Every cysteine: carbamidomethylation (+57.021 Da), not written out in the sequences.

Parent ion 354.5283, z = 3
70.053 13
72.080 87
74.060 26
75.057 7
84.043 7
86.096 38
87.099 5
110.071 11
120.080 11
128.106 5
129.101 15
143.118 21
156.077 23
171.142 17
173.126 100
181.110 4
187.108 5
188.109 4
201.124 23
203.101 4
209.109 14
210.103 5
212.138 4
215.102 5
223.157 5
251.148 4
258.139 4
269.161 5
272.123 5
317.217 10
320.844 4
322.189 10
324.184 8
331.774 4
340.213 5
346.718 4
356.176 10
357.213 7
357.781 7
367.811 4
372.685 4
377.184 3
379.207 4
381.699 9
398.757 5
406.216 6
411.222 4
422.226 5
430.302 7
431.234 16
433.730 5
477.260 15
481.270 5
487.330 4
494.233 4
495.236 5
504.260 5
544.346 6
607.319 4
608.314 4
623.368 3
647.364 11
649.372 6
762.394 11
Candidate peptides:
1) TVVDGIAHIH: 0.99
Modified residues: none
Calculated monoisotopic mass: 1060.5665 Da
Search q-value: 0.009
Organism: Pseudomonas taiwanensis
Order not shown by the fragments: T1-V2, G5-I6, A7-H8
Peak identities:
70.053 13 unknown
72.080 87 immonium V
74.060 26 a1
75.057 7 unknown
84.043 7 unknown
86.096 38 immonium L/I
87.099 5 immonium L/I isotope
110.071 11 immonium H
120.080 11 unknown
128.106 5 unknown
129.101 15 unknown
143.118 21 unknown
156.077 23 y1
171.142 17 unknown
173.126 100 a2
181.110 4 unknown
187.108 5 int VD-CO
188.109 4 unknown
201.124 23 b2
203.101 4 unknown
209.109 14 unknown
210.103 5 unknown
212.138 4 unknown
215.102 5 int VD
223.157 5 unknown
251.148 4 unknown
258.139 4 unknown
269.161 5 y2
272.123 5 int VDG
317.217 10 unknown
320.844 4 unknown
322.189 10 int IAH
324.184 8 y6^2
331.774 4 unknown
340.213 5 unknown
346.718 4 unknown
356.176 10 unknown
357.213 7 unknown
357.781 7 unknown
367.811 4 unknown
372.685 4 unknown
377.184 3 unknown
379.207 4 int GIAH
381.699 9 y7^2
398.757 5 unknown
406.216 6 unknown
411.222 4 unknown
422.226 5 y8-H2O^2
430.302 7 unknown
431.234 16 y8^2
433.730 5 unknown
477.260 15 y4
481.270 5 unknown
487.330 4 unknown
494.233 4 unknown
495.236 5 unknown
504.260 5 unknown
544.346 6 unknown
607.319 4 unknown
608.314 4 unknown
623.368 3 unknown
647.364 11 y6
649.372 6 unknown
762.394 11 y7

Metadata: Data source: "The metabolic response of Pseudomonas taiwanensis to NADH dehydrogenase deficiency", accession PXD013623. Sample organism: Pseudomonas taiwanensis. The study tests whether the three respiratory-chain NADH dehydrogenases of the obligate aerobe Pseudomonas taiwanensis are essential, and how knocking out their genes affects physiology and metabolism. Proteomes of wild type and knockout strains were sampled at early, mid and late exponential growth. Proteins were cut into peptides with trypsin. The instrument in this experiment was 6550 iFunnel Q-TOF LC/MS.